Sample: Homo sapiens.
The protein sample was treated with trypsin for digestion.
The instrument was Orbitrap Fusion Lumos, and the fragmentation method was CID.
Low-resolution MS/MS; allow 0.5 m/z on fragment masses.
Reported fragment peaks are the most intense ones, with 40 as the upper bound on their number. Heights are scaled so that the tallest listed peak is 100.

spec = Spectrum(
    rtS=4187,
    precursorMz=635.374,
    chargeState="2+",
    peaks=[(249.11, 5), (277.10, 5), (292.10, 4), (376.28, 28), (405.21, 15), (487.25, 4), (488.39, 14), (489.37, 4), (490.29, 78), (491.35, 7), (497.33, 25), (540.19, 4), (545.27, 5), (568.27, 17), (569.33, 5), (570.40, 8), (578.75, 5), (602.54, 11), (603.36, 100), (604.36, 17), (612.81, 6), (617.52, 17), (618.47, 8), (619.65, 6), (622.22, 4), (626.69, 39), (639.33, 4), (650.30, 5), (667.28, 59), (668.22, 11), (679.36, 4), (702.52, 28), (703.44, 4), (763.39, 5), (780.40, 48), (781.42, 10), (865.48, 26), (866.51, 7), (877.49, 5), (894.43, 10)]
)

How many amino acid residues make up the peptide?
8 residues in total.

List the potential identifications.
IYQYVINK(tmt) (confident)

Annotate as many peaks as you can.
376.28 is y1 +K(tmt), 490.29 is y2 +N, 603.36 is y3 +I, 702.52 is y4 +V, 865.48 is y5 +Y, 497.33 is y6++ +Q, 578.75 is y7++ +Y, 277.10 is b2 +IY, 405.21 is b3 +Q, 568.27 is b4 +Y, 667.28 is b5 +V, 780.40 is b6 +I, 894.43 is b7 +N, 650.30 is b5-NH3, 763.39 is b6-NH3, 877.49 is b7-NH3, 249.11 is a2, 639.33 is a5, 626.69 is p-H2O++, 491.35 is y2 M+1, 569.33 is b4 M+1, 604.36 is y3 M+1, 668.22 is b5 M+1, 703.44 is y4 M+1, 781.42 is b6 M+1